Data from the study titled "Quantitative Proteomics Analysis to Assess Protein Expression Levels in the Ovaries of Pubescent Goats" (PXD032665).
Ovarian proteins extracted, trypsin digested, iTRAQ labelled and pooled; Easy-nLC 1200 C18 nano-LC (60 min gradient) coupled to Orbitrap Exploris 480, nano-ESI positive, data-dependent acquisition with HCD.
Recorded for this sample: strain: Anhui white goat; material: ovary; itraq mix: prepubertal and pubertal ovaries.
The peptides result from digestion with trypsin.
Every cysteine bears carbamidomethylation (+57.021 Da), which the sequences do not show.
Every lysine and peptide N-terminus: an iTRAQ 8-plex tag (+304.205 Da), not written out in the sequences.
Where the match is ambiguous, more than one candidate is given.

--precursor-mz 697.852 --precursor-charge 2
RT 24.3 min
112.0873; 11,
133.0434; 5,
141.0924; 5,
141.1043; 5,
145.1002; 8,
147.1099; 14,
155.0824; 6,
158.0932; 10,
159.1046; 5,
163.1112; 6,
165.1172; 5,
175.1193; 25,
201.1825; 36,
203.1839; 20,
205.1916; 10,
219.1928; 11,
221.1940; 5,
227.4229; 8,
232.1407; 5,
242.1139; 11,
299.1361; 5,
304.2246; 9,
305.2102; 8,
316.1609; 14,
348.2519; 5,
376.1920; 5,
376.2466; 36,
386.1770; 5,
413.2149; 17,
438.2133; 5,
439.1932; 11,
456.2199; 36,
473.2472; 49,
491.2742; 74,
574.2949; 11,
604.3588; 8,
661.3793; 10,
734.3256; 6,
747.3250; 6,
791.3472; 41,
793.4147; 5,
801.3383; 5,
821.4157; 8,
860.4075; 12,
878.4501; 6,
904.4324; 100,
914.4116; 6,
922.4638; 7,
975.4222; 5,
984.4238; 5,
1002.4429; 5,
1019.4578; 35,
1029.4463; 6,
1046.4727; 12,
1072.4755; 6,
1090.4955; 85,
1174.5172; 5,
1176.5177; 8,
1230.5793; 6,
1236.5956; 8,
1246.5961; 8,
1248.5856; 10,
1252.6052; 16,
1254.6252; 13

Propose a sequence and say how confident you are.
ADIGCTPGSGR
Confidence: 99%
Lower-ranked matches: n/a

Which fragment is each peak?
- y_1, 175.12
- y_2, 232.14
- y_4, 376.19
- y_5, 473.25
- y_6, 574.29
- y_7, 734.33
- y_8, 791.35
- y_9, 904.43
- y_10, 1019.46
- b_1, 376.25
- b_2, 491.27
- b_3, 604.36
- b_4, 661.38
- b_5, 821.42
- b_6, 922.46
- y_1-NH3, 158.09
- y_5-NH3, 456.22
- a_1, 348.25
- a_5, 793.41
- internal-PG, 155.08
- internal-PGS, 242.11
- internal-PGSG, 299.14
- immonium R-NH3, 112.09
- immonium C(cam), 133.04
- tag ion, 305.21

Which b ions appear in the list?
b1, b2, b3, b4, b5 and b6.

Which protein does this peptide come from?
Complement C3 (C3, Q2UVX4, Bos taurus), residues 621 to 631; the same sequence is also encoded elsewhere (other genes: 11).